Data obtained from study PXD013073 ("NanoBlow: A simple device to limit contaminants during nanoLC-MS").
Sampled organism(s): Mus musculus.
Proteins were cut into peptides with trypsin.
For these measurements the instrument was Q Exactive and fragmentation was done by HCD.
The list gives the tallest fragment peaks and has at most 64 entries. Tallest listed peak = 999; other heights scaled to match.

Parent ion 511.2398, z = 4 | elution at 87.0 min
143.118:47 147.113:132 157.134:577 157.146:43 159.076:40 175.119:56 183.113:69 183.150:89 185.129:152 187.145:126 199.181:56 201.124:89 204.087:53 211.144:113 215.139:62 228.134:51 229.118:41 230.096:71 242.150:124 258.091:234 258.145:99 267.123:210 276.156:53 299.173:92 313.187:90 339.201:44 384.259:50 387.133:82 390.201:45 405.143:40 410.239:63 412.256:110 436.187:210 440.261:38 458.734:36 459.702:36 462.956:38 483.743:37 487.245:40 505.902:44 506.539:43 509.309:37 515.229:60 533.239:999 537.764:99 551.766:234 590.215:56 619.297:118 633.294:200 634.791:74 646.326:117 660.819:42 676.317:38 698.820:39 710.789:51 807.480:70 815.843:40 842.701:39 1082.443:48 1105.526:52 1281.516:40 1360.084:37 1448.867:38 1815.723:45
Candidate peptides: {"AIGAVPLIQGEYMIPC(+57.02)EK + an iron(III) ion in place of three protons (+52.911 Da) (site open)": 0.90}
Observed mass: 2040.930 Da
Interpreted peaks: 147.113 (y1) | 157.134 (a2) | 183.150 (int. PL-CO) | 185.129 (b2) | 211.144 (int. PL) | 228.134 (int. GAV) | 230.096 (int. PC(+57.02)-CO) | 242.150 (b3) | 258.091 (int. PC(+57.02)) | 258.145 (y2-H2O) | 267.123 (y4++) | 276.156 (y2) | 299.173 (int. IQG) | 313.187 (b4) | 384.259 (a5) | 387.133 (int. PC(+57.02)E) | 412.256 (b5) | 436.187 (y3) | 509.309 (b6) | 515.229 (y4-H2O) | 533.239 (y4) | 646.326 (y5) | 815.843 (y13++)